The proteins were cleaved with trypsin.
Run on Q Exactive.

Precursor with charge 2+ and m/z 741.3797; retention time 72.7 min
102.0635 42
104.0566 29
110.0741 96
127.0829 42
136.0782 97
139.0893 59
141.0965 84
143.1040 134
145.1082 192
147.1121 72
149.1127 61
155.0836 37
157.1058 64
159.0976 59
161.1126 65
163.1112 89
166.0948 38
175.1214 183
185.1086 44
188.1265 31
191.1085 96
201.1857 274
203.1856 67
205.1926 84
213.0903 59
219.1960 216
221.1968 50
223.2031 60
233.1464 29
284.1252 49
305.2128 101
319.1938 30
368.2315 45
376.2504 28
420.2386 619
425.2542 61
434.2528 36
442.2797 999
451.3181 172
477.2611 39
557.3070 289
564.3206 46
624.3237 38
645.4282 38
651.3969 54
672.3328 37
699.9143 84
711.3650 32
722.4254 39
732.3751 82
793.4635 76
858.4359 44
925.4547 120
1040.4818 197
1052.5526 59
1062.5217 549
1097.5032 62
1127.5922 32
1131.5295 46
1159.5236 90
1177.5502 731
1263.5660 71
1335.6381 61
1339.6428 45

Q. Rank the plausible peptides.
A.
1. [+304.2054]-N[+0.9840]GFSVDDGPLR	0.99

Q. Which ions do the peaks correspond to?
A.
175.1214: y1
305.2128: intact tag
368.2315: y3-17
420.2386: b1
425.2542: y4-17
442.2797: y4
477.2611: b2
557.3070: y5
624.3237: b3
672.3328: y6
711.3650: b4
732.3751: p-18^2
858.4359: y8
925.4547: b6
1040.4818: b7
1062.5217: y10
1097.5032: b8
1177.5502: b9-17

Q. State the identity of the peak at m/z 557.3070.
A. Ion y5 is the peak at m/z 557.3070: the last 5 residues (DGPLR), charge 1+.

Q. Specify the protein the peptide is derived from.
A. Putative UBX domain-containing protein 2/7 (Lalb_Chr17g0347331, A0A6A4P408, Lupinus albus), residues 219 to 229; number of other genes with the same peptide: 1.

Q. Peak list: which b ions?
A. b1, b2, b3, b4, b6, b7 and b8.

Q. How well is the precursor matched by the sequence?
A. Against the calculated m/z of 741.3805, the error is -1.1 ppm.